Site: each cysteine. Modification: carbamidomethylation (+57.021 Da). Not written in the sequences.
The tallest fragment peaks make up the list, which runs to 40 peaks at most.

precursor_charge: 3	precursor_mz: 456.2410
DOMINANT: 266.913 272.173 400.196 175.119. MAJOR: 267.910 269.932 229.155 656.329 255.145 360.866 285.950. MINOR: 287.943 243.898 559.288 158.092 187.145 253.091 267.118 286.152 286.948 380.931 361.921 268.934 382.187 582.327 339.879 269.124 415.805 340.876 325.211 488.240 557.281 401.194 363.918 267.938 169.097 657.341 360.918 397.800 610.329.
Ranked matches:
* ERNPLTPASEPR	0.99
Modified residues: none
Chemical formula: C57H95N19O20
Calculated mass: 1365.7001 Da
Precursor mass error: +0.8 ppm
Intensity explained: 40%
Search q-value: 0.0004
Order not shown by the fragments: E1-R2, P4-L5, S9-E10
Explained peaks: 175.119 [y1]; 272.173 [y2]; 488.240 [y4]; 559.288 [y5]; 656.329 [y6]; 286.152 [b2]; 400.196 [b3]; 610.329 [b5]; 158.092 [y1-17]; 255.145 [y2-17]; 269.124 [b2-17]; 382.187 [b3-18]

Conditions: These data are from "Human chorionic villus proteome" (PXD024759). The sample analysed here came from Homo sapiens. Sample details: material: chorionic villus. The proteins underwent trypsin digestion. Recorded on Q Exactive.